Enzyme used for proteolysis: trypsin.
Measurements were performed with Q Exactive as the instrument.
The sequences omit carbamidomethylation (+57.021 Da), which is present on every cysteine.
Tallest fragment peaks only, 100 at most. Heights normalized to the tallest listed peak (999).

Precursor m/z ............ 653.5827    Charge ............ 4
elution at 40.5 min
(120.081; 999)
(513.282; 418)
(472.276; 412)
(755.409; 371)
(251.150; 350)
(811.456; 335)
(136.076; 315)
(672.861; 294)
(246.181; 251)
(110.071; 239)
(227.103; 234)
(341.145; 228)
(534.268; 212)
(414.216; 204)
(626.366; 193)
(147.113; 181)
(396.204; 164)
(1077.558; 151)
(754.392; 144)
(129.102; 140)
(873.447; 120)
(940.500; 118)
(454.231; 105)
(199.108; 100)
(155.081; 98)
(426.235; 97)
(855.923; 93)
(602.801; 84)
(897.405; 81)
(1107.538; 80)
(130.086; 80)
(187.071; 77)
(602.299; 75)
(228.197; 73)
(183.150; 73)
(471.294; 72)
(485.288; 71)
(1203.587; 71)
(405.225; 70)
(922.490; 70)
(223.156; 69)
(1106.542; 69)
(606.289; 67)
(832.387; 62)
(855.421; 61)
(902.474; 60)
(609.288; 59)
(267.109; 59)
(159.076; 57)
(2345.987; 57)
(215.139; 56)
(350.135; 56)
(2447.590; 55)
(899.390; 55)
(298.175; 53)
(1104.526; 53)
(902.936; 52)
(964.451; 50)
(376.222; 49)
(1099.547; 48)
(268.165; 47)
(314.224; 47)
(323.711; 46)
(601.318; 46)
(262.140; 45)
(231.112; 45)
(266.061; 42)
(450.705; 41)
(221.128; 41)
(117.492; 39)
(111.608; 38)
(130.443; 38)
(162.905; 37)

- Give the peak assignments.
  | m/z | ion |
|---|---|
| 147.113 | y1 |
| 246.181 | y2 |
| 472.276 | y4 |
| 601.318 | y5 |
| 811.456 | y7 |
| 940.500 | y8 |
| 1077.558 | y9 |
| 672.861 | y12++ |
| 754.392 | y13++ |
| 855.421 | y15++ |
| 1099.547 | y19++ |
| 251.150 | b2 |
| 414.216 | b3 |
| 513.282 | b4 |
| 626.366 | b5 |
| 755.409 | b6 |
| 902.474 | b7 |
| 1104.526 | b9 |
| 129.102 | y1-H2O |
| 130.086 | y1-NH3 |
| 922.490 | y8-H2O |
| 396.204 | b3-H2O |
| 223.156 | a2 |
| 485.288 | a4 |
| 155.081 | internal PG |
| 199.108 | internal EP-CO |
| 227.103 | internal EP |
| 267.109 | internal HE |
| 268.165 | internal PGI |
| 350.135 | internal FSD |
| 376.222 | internal LYV |
| 405.225 | internal PGIH |
| 534.268 | internal PGIHE |
| 110.071 | imm. H |
| 120.081 | imm. F |
| 136.076 | imm. Y |
| 855.923 | y15++ iso1 |

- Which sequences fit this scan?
  HLYVLEFSDYPGIHEPLEPEVK (confident)

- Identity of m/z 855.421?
  It is y15++ at m/z 855.421: the last 15 residues (SDYPGIHEPLEPEVK), charge 2+.

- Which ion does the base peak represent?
  The peak at m/z 120.081 comes from imm. F, that is, the immonium ion of phenylalanine.

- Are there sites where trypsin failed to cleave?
  Zero.